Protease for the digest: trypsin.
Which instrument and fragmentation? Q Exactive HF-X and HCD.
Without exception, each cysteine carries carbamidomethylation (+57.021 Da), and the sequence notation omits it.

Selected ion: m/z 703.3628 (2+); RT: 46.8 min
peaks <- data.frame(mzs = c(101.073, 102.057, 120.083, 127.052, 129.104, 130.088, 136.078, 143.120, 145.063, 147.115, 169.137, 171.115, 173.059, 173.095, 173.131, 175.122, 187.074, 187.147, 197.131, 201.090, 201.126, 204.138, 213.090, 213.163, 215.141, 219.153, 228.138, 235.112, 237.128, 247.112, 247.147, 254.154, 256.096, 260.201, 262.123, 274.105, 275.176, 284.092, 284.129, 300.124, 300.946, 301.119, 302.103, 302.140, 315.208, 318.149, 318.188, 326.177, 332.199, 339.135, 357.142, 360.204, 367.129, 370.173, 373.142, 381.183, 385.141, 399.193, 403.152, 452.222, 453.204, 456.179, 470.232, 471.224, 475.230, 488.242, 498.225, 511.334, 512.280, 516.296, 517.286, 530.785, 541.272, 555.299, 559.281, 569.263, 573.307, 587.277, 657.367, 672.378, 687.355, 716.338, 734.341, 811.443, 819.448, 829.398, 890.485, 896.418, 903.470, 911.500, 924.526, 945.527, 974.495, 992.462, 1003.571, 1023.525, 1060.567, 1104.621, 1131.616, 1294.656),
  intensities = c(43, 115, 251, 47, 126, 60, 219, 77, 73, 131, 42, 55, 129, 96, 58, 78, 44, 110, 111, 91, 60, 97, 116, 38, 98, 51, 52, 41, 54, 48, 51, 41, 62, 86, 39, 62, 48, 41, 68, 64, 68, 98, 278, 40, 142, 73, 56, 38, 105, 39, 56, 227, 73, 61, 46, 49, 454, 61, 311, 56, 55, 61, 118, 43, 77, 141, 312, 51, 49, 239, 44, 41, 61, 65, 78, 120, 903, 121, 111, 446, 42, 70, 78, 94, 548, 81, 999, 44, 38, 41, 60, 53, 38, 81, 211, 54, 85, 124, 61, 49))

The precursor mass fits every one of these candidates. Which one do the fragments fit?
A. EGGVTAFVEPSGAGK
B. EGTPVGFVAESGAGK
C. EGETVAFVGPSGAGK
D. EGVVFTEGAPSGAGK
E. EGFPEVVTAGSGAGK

C, peptide EGETVAFVGPSGAGK.

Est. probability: 99%
Annotation:
890.49: y10
573.31: y7
819.45: y9
672.38: y8
498.23: b5-H2O
120.08: imm. F
147.12: y1
129.10: y1-H2O
587.28: b6
569.26: b6-H2O
102.06: a1
332.20: y4
204.14: y2
559.28: a6
734.34: b7
716.34: b7-H2O
555.30: y7-H2O
130.09: y1-NH3
318.19: internal VAF
275.18: y3
187.07: b2
254.15: internal VGP